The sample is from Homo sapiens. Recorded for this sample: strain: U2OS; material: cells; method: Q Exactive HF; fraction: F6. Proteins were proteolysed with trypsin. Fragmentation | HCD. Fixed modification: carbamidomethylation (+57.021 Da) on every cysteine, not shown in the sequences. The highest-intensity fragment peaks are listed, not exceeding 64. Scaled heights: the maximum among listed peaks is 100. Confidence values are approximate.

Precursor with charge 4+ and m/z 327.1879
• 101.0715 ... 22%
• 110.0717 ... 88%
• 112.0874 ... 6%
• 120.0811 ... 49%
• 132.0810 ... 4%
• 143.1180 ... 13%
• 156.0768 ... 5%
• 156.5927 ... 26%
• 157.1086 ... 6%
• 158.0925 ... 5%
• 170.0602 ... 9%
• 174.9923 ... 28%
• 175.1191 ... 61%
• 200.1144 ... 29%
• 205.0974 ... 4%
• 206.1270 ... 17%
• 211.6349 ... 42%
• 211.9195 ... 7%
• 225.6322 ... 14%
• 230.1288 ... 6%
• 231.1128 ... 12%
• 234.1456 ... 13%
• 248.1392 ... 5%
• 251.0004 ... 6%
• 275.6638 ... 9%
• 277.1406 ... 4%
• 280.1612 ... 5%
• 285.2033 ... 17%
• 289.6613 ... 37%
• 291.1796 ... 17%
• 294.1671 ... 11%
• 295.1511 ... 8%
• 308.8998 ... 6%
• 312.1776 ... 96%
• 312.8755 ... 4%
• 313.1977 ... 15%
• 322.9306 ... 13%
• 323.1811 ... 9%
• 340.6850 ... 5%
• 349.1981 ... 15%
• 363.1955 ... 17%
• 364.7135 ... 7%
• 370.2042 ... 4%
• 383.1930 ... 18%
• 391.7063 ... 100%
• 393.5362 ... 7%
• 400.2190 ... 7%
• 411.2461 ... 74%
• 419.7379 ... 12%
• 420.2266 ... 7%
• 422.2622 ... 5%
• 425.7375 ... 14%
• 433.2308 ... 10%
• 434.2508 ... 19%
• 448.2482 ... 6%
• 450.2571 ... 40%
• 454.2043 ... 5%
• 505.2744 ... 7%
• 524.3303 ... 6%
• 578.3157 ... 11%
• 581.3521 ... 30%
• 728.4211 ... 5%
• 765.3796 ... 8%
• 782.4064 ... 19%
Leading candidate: (+43.01)-RIHQFGIVHR, probability 0.99
Elemental formula: C58H92N22O13
Calculated mass: 1304.7214 Da
Mass error: +0.8 ppm
Matched intensity: 77%
Protein: Cell division cycle 7-related protein kinase (CDC7, O00311)
Position in protein: 167-176
Protein's organism: Homo sapiens
Identified fragments: 391.7063 is b6^2, 312.1776 is y2, 110.0717 is imm H, 411.2461 is y3, 175.1191 is y1, 120.0811 is imm F, 450.2571 is b3, 289.6613 is b4^2, 581.3521 is y5, 200.1144 is b1, 156.5927 is y2^2, 101.0715 is imm Q, 782.4064 is b6, 383.1930 is b6-NH3^2, 291.1796 is y5^2, 285.2033 is a2, 363.1955 is b5^2, 206.1270 is y3^2, 313.1977 is b2, 225.6322 is b3^2, 322.9306 is p-NH3^4, 294.1671 is y2-H2O, 578.3157 is b4, 433.2308 is b3-NH3, 323.1811 is p-NH3^4 M+1, 765.3796 is b6-NH3, 295.1511 is y2-NH3, 364.7135 is y6^2, 420.2266 is y7-NH3^2, 448.2482 is b7^2, 157.1086 is y1-H2O, 524.3303 is y4, 112.0874 is imm R-NH3, 728.4211 is y6, 422.2622 is a3, 158.0925 is y1-NH3, 205.0974 is int FG